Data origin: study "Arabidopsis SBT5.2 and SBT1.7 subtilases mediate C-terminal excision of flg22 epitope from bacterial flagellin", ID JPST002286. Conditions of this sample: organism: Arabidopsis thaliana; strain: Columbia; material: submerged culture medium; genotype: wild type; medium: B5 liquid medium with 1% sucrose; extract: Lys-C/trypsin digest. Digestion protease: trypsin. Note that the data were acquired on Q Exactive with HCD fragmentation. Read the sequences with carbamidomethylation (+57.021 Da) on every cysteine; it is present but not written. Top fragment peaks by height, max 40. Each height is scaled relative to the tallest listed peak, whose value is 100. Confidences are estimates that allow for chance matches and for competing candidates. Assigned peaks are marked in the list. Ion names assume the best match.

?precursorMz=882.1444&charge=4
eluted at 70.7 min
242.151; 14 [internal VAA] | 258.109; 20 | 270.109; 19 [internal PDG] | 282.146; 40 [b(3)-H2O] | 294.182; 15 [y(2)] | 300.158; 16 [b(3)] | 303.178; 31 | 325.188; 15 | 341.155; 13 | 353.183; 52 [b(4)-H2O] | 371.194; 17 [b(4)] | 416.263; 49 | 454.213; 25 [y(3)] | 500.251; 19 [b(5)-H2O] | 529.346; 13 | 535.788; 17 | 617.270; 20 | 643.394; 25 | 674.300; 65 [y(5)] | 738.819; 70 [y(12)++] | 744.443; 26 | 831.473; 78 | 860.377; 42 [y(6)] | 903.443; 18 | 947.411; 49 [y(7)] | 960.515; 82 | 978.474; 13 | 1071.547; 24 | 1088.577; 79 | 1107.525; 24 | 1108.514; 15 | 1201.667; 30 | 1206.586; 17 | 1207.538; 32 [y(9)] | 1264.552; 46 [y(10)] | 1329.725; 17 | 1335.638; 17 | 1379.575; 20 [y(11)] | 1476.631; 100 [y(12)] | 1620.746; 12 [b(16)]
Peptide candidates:
1) EVAAFFGQTSHETTGGWATAPDGPYSWGYCFK (90%)
Calculated mass: 3524.5408 Da
Matched intensity: 50%
Backbone bonds with an ion: 12 of 31
Neutral mass: 3524.548 Da
Residues whose order the peaks leave open: E1-A3, F5-G16, W17-A20, P24-Y25, G28-Y29, F31-K32